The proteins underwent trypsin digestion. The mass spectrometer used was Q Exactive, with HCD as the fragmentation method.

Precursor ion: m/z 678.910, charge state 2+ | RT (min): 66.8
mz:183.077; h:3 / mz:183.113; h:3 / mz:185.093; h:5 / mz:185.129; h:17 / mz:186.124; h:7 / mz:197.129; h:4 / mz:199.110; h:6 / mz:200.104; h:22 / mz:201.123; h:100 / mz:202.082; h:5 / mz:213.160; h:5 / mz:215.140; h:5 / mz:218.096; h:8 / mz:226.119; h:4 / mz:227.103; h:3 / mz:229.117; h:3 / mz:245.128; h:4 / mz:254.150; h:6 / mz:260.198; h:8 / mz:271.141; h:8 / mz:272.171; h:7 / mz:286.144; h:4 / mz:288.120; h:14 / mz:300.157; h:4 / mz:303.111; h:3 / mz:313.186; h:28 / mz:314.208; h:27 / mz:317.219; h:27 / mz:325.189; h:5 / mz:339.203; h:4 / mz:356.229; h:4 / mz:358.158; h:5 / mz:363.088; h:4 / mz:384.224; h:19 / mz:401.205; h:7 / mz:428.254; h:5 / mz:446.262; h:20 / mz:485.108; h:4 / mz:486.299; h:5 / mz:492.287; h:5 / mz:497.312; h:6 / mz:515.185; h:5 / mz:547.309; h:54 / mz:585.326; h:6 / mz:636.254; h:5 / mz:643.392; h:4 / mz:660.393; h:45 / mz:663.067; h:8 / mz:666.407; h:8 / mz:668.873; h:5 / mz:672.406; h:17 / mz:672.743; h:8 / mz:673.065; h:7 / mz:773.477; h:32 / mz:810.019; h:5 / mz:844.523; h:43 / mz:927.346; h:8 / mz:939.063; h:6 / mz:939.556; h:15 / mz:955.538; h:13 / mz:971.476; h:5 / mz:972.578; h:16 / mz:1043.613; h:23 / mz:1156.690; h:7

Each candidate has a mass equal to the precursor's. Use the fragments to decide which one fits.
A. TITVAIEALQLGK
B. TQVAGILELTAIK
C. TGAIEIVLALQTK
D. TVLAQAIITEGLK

Best fit: D
Matched ions (b and y): 3 for A, 1 for B, 1 for C and 12 for D.

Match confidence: 99%
Fragment assignments: 183.113 = b2-H2O | 185.129 = internal LA | 197.129 = internal IT-H2O | 200.104 = internal AQ | 201.123 = b2 | 213.160 = internal VL | 215.140 = internal IT | 260.198 = y2 | 271.141 = internal AQA | 288.120 = internal TEG | 300.157 = internal EGL | 313.186 = internal LAQ | 314.208 = b3 | 317.219 = y3 | 384.224 = internal LAQA | 401.205 = internal ITEG | 428.254 = y4-H2O | 446.262 = y4 | 547.309 = y5 | 660.393 = y6 | 773.477 = y7 | 844.523 = y8 | 972.578 = y9 | 1043.613 = y10 | 1156.690 = y11